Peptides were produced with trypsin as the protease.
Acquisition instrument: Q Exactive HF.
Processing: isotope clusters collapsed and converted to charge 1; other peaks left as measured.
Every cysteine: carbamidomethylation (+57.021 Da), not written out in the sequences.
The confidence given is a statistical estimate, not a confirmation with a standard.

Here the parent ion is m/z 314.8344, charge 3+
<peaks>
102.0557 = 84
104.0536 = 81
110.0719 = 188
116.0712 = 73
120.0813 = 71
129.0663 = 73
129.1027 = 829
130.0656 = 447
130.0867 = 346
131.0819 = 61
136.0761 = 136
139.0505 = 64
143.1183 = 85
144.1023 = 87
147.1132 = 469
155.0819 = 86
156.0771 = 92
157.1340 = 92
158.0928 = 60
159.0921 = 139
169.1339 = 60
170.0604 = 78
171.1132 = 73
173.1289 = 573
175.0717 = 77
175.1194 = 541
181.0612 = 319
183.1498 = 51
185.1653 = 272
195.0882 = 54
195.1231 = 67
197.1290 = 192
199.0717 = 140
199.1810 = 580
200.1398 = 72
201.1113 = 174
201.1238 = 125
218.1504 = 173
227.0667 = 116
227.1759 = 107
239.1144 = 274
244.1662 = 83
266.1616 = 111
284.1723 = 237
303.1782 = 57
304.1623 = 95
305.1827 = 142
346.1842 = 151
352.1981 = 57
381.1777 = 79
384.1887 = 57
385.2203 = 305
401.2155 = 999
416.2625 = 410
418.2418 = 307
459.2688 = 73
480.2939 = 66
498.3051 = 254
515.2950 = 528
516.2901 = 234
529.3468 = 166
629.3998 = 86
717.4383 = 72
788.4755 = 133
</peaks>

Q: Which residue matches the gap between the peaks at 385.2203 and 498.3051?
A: With a residue mass of 113.0841, leucine or isoleucine (L/I) matches the gap of 113.0848.

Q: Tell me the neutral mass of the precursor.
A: From (m/z − 1.00728) × 3 we get 941.481 Da.

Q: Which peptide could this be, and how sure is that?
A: EDSLLTHK, probability 0.99

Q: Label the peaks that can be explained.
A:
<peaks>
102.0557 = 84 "a1"
104.0536 = 81 "?"
110.0719 = 188 "H immonium"
116.0712 = 73 "?"
120.0813 = 71 "?"
129.0663 = 73 "?"
129.1027 = 829 "y1-H2O"
130.0656 = 447 "?"
130.0867 = 346 "y1-NH3"
131.0819 = 61 "?"
136.0761 = 136 "?"
139.0505 = 64 "?"
143.1183 = 85 "?"
144.1023 = 87 "?"
147.1132 = 469 "y1"
155.0819 = 86 "?"
156.0771 = 92 "?"
157.1340 = 92 "?"
158.0928 = 60 "?"
159.0921 = 139 "?"
169.1339 = 60 "?"
170.0604 = 78 "?"
171.1132 = 73 "?"
173.1289 = 573 "?"
175.0717 = 77 "?"
175.1194 = 541 "?"
181.0612 = 319 "?"
183.1498 = 51 "?"
185.1653 = 272 "?"
195.0882 = 54 "?"
195.1231 = 67 "?"
197.1290 = 192 "?"
199.0717 = 140 "?"
199.1810 = 580 "?"
200.1398 = 72 "?"
201.1113 = 174 "?"
201.1238 = 125 "?"
218.1504 = 173 "?"
227.0667 = 116 "b2-H2O"
227.1759 = 107 "?"
239.1144 = 274 "?"
244.1662 = 83 "?"
266.1616 = 111 "y2-H2O"
284.1723 = 237 "y2"
303.1782 = 57 "?"
304.1623 = 95 "?"
305.1827 = 142 "?"
346.1842 = 151 "?"
352.1981 = 57 "?"
381.1777 = 79 "?"
384.1887 = 57 "?"
385.2203 = 305 "y3"
401.2155 = 999 "?"
416.2625 = 410 "?"
418.2418 = 307 "?"
459.2688 = 73 "?"
480.2939 = 66 "y4-H2O"
498.3051 = 254 "y4"
515.2950 = 528 "?"
516.2901 = 234 "?"
529.3468 = 166 "?"
629.3998 = 86 "?"
717.4383 = 72 "?"
788.4755 = 133 "?"
</peaks>

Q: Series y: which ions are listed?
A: y1, y2, y3 and y4.

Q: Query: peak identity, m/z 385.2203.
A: m/z 385.2203 represents y3, namely the last 3 residues (THK), charge 1+.

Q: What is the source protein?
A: Band 4.1-like protein 5 (Epb41l5, Q8BGS1), residues 579 to 586.

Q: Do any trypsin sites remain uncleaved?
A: None.